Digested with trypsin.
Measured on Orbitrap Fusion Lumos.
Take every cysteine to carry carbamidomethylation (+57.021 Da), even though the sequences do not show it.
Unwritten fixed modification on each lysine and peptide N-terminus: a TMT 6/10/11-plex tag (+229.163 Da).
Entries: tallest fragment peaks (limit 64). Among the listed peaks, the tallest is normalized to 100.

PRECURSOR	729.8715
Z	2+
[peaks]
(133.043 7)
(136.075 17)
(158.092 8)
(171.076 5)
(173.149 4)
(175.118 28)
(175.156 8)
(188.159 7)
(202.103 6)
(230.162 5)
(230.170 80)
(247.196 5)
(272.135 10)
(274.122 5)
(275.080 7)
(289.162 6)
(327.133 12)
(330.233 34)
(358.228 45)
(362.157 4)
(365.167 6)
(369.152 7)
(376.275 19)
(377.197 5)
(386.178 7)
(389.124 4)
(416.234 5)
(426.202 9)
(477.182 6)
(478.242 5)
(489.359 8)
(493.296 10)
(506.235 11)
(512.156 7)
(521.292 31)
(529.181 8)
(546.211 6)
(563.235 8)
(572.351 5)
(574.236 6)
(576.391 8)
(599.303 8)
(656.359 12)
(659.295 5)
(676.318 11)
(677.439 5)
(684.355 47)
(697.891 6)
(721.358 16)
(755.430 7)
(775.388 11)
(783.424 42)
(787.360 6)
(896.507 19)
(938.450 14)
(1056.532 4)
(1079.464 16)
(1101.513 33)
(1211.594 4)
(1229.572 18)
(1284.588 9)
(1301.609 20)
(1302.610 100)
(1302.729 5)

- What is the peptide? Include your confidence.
  QYYVLCNNR
Confidence: high, 99%

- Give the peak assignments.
  y1+ at 175.118, y2+ at 289.162, y4+ at 563.235, y5+ at 676.318, y6+ at 775.388, y7+ at 938.450, y8+ at 1101.513, b1+ at 358.228, b2+ at 521.292, b3+ at 684.355, b4+ at 783.424, b5+ at 896.507, b6+ at 1056.532, y1-NH3+ at 158.092, y2-NH3+ at 272.135, y3-NH3+ at 386.178, y4-NH3+ at 546.211, y5-NH3+ at 659.295, a1+ at 330.233, a2+ at 493.296, a3+ at 656.359, a4+ at 755.430, parent-NH3++ at 721.358, int LC at 274.122, int CN at 275.080, int YY at 327.133, int CNN at 389.124, int YYV at 426.202, Imm-C(cam) at 133.043, Imm-Y at 136.075, tag ion at 230.170

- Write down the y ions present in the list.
  y1, y2, y4, y5, y6, y7 and y8.